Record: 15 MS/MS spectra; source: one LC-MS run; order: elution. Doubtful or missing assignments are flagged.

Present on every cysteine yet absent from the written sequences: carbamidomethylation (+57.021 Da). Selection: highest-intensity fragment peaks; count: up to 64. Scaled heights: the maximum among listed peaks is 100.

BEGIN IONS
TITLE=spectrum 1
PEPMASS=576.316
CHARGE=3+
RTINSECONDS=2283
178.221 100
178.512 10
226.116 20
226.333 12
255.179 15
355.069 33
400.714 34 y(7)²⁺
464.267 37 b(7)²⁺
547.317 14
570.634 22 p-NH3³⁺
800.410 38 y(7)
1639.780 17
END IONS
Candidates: {"K[+114.0429]LKEDKAPQVDVDK": "very weak", "KLKEDK[+114.0429]APQVDVDK": "very weak", "KLK[+114.0429]EDKAPQVDVDK": "very weak"}
Too few site-determining ions to place the modification firmly.
Precursor neutral mass: 1725.926 Da

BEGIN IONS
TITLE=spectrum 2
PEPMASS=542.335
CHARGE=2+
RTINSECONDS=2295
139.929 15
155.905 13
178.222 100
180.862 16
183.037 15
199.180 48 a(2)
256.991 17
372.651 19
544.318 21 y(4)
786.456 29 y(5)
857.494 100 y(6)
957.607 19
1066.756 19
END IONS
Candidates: {"IIAK[+114.0429]IQQR": "strong"}
Backbone bonds with an ion: 3 of 7 | Precursor neutral mass: 1082.655 Da

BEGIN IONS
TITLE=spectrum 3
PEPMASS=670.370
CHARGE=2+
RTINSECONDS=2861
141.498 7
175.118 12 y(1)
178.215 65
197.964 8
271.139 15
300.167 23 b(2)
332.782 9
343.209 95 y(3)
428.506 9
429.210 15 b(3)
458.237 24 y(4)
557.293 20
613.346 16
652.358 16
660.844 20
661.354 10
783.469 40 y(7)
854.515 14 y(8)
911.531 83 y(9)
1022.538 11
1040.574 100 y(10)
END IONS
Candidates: {"GK[+114.0429]EGAIIVDPAR": "very strong"}
Backbone bonds with an ion: 7 of 11 | Precursor neutral mass: 1338.725 Da

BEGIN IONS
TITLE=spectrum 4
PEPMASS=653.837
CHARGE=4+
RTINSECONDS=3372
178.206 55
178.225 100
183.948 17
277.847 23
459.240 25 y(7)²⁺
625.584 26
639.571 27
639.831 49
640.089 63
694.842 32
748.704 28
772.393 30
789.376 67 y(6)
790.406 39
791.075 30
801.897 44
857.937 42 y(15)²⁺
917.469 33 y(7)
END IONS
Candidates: {"K[+114.0429]GAAVDGGKLDVGNAEVKLEEENR": "very weak", "KGAAVDGGK[+114.0429]LDVGNAEVKLEEENR": "very weak"}
Too few site-determining ions to place the modification firmly.
Precursor neutral mass: 2611.319 Da

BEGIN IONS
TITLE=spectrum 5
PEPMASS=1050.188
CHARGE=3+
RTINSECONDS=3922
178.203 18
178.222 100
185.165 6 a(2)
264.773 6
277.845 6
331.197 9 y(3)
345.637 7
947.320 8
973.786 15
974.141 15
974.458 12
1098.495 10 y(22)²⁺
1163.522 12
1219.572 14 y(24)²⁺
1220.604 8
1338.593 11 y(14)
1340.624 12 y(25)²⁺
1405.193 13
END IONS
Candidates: {"VLQQK[+114.0429]LEAIEDDSVKETDSSSASAATPSK": "weak"}
Precursor neutral mass: 3147.542 Da

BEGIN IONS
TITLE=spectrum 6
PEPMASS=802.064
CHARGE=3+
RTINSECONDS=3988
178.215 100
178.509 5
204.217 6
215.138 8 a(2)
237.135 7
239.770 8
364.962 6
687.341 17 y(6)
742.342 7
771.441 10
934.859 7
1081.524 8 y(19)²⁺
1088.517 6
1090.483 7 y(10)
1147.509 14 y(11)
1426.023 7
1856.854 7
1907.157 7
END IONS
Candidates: {"ELVTK[+114.0429]NPFTLGDSSNPGQTER": "weak"}
Precursor neutral mass: 2403.170 Da

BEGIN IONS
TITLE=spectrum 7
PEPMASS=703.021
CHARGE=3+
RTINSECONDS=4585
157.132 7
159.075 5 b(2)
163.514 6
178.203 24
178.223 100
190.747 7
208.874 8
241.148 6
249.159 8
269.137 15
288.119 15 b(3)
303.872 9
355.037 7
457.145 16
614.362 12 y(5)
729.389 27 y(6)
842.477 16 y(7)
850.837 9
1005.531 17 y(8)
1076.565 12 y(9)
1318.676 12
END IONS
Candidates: {"SAELQEK[+114.0429]MAYLDQTLPR": "strong"}
Backbone bonds with an ion: 7 of 16 | Precursor neutral mass: 2106.041 Da

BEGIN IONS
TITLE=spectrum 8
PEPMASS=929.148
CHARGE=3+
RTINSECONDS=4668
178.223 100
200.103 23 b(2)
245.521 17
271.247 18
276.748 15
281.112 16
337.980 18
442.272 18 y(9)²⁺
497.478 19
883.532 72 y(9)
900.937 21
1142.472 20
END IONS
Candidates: {"AQTVDTEIAK[+114.0429]HCAYSLPGVALTLGR": "weak"}
Precursor neutral mass: 2784.422 Da

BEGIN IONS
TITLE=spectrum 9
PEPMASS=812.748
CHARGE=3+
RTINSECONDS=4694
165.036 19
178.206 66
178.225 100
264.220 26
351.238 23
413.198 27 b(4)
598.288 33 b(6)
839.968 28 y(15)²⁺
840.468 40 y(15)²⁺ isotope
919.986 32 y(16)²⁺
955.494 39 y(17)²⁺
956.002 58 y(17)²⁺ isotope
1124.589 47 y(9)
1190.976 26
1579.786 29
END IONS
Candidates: {"[-17.0265]-QTISNACGTIGLIHAIANNK[+114.0429]DK": "weak", "[-17.0265]-QTISNACGTIGLIHAIANNKDK[+114.0429]": "very weak"}
Too few site-determining ions to place the modification firmly.
Precursor neutral mass: 2435.222 Da

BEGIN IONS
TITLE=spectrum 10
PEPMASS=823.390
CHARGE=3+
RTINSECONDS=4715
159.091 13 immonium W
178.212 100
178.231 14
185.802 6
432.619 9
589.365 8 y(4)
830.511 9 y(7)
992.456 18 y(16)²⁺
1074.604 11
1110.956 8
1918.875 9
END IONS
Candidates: {"WQGLPYSECSWEDGALISK[+114.0429]K": "weak", "WQGLPYSECSWEDGALISKK[+114.0429]": "very weak"}
Too few site-determining ions to place the modification firmly.
Precursor neutral mass: 2467.148 Da

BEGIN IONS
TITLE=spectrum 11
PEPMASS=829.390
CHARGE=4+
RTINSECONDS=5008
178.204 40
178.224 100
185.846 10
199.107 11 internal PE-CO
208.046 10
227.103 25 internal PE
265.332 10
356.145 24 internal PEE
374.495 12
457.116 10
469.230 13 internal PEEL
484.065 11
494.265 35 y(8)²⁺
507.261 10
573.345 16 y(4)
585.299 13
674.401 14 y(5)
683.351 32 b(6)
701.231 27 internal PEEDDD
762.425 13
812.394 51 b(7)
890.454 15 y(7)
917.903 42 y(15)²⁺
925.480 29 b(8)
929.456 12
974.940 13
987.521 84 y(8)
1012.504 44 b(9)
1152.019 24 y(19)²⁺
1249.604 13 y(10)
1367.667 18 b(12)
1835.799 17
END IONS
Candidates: {"HGFELVELSPEELPEEDDDFPESTGVK[+114.0429]R": "strong"}
Backbone bonds with an ion: 11 of 27 | Precursor neutral mass: 3313.531 Da

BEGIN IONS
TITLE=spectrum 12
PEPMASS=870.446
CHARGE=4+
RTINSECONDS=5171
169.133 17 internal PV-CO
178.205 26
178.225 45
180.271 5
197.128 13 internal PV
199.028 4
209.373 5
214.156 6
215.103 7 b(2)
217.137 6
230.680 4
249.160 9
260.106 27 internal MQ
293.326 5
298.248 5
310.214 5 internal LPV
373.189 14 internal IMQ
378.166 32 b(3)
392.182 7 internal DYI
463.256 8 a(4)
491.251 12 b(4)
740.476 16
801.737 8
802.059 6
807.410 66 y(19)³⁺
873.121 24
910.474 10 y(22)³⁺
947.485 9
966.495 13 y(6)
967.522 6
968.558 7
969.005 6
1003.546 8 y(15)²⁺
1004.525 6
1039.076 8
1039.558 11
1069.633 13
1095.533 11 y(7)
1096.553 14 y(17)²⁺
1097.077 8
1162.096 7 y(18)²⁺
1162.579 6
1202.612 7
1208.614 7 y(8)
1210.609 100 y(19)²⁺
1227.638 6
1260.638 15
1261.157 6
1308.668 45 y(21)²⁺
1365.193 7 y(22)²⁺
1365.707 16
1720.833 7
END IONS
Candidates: {"VDYIMQLPVPMDAALNKEELLEYEEKK[+114.0429]R": "weak", "VDYIMQLPVPMDAALNKEELLEYEEK[+114.0429]KR": "weak"}
Too few site-determining ions to place the modification firmly.
Precursor neutral mass: 3477.755 Da

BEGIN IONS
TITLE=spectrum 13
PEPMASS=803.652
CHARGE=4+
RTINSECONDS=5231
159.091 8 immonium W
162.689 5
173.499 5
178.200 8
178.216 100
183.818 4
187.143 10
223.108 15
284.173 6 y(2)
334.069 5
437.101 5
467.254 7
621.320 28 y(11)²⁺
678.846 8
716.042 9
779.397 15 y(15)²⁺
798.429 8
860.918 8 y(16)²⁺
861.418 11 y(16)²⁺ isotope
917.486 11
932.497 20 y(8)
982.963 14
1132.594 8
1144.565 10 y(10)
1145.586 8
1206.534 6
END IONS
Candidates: {"QVFK[+114.0429]ELEFLGWYTTGGPPDPSDIHVHK": "weak"}
Precursor neutral mass: 3210.579 Da

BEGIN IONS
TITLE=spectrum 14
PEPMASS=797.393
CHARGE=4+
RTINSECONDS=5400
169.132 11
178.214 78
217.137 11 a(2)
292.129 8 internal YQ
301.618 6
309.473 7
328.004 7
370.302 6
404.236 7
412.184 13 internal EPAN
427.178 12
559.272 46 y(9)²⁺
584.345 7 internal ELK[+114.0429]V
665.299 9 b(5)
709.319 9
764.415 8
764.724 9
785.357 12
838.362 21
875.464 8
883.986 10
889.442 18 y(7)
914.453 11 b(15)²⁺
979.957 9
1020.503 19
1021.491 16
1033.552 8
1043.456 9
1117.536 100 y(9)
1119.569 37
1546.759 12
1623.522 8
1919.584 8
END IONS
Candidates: {"LMYQELK[+114.0429]VPAEEPANELPMNEIEAWK": "strong"}
Backbone bonds with an ion: 4 of 25 | Precursor neutral mass: 3185.543 Da

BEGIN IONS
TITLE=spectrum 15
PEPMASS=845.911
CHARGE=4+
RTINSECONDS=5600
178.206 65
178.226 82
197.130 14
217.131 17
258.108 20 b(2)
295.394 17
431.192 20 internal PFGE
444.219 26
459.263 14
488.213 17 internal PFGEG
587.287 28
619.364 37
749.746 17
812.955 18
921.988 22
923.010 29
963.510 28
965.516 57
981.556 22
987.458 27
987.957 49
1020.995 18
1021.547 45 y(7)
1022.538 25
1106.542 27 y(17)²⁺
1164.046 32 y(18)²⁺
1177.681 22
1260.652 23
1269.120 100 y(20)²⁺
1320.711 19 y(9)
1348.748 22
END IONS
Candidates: {"EQPFGEGVPLDGDDPEHIQWIFQK[+114.0429]SLER": "weak"}
Precursor neutral mass: 3379.615 Da

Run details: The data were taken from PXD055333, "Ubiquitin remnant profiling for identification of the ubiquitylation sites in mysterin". Sample from Homo sapiens. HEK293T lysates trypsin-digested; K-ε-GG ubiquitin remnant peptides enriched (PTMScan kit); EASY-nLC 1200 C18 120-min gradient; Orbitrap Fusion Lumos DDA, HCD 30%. Sample conditions: strain: HEK293T; material: cells; genotype: mysterin ATPase mutant (K2426A/K2775A) overexpression; extract: K-ε-GG ubiquitin remnant peptide enrichment. The proteins underwent trypsin digestion. Fragmentation: HCD; instrument: Orbitrap Fusion Lumos.